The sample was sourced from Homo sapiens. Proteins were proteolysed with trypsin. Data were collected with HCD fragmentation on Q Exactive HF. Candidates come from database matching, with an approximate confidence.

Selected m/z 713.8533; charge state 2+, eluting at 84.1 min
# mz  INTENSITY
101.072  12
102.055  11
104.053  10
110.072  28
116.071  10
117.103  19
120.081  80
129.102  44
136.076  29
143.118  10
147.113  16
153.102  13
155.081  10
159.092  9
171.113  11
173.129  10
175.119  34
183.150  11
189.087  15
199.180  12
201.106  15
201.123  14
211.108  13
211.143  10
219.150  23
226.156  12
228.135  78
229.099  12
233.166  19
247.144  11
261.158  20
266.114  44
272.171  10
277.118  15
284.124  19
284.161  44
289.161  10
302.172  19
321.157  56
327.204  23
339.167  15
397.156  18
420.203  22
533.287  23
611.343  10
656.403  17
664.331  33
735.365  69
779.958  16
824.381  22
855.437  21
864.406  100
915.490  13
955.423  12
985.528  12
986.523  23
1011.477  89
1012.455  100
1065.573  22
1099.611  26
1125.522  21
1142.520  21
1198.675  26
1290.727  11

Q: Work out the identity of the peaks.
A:
  1012.455 y9
  120.081 immonium F
  129.102 y1-H2O
  284.161 b3-H2O
  824.381 y7
  1125.522 y10
  261.158 y2
  302.172 b3
  147.113 y1
  189.087 b2
  955.423 y8
  104.053 immonium M

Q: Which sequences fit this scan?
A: TSLIGMFDSDVNK
Certainty: high